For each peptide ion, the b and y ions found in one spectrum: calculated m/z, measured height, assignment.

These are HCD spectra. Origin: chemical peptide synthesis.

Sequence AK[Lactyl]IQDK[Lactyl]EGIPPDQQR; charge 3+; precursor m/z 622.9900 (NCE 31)
175.119 (36) y1
272.160 (28) b2
303.178 (1) y2
322.162 (12) y5^2
370.688 (74) y6^2
385.245 (25) b3
414.727 (1) b6^2
431.236 (23) y3
479.248 (5) b7^2
507.759 (4) b8^2
513.303 (10) b4
546.263 (7) y4
620.320 (1) y10^2
628.330 (4) b5
643.316 (38) y5
718.867 (2) b12^2
740.369 (100) y6
782.896 (2) b13^2
828.446 (6) b6
853.453 (8) y7
898.463 (3) y14^2
910.474 (5) y8
957.489 (2) b7
1014.510 (8) b8
1127.594 (8) b9
1224.647 (1) b10

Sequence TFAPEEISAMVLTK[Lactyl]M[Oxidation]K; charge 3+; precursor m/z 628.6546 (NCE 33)
147.113 (15) y1
249.123 (64) b2
294.148 (36) y2
298.160 (5) y4^2
320.160 (16) b3
354.702 (4) y5^2
417.213 (5) b4
494.264 (34) y3
546.256 (3) b5
595.312 (88) y4
675.298 (23) b6
708.396 (100) y5
782.902 (3) y13^2
788.383 (9) b7
807.464 (49) y6
938.505 (28) y7
946.452 (14) b9
1009.542 (16) y8
1077.492 (6) b10
1096.574 (28) y9
1467.743 (6) y12

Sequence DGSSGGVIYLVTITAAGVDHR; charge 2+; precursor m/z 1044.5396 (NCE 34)
173.056 (2) b2
175.119 (15) y1
260.088 (2) b3
312.178 (100) y2
404.141 (1) b5
427.205 (5) y3
461.163 (9) b6
526.273 (1) y4
560.231 (18) b7
583.295 (7) y5
654.332 (9) y6
673.315 (10) b8
725.369 (10) y7
826.417 (28) y8
836.378 (8) b9
939.501 (16) y9
949.463 (5) b10
1040.548 (46) y10
1048.531 (1) b11
1139.617 (37) y11
1252.701 (28) y12
1415.764 (38) y13
1528.848 (22) y14
1627.917 (2) y15
1741.960 (2) y17

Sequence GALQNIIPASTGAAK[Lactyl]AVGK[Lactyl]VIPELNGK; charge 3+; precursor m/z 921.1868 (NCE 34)
129.066 (2) b2
147.113 (23) y1
204.134 (72) y2
242.150 (72) b3
318.177 (5) y3
329.182 (4) y6^2
370.208 (19) b4
431.261 (2) y4
484.251 (29) b5
597.336 (100) b6
657.357 (14) y6
710.420 (71) b7
770.441 (8) y7
807.472 (2) b8
878.509 (8) b9
942.525 (2) y18^2
965.541 (7) b10
1066.589 (4) b11
1123.611 (2) b12
1126.647 (2) y10
1139.654 (5) y22^2
1194.648 (6) b13
1265.685 (18) b14
1279.713 (4) b25^2
1465.801 (3) b15
1536.838 (4) b16
1635.906 (2) b17

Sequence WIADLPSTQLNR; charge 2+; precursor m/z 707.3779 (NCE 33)
175.119 (12) y1
289.162 (3) y2
300.171 (21) b2
371.208 (2) b3
402.246 (3) y3
408.222 (4) y7^2
486.235 (13) b4
530.305 (2) y4
599.319 (1) b5
631.352 (2) y5
718.384 (7) y6
815.437 (100) y7
928.521 (36) y8
1043.548 (18) y9
1114.585 (71) y10
1227.669 (6) y11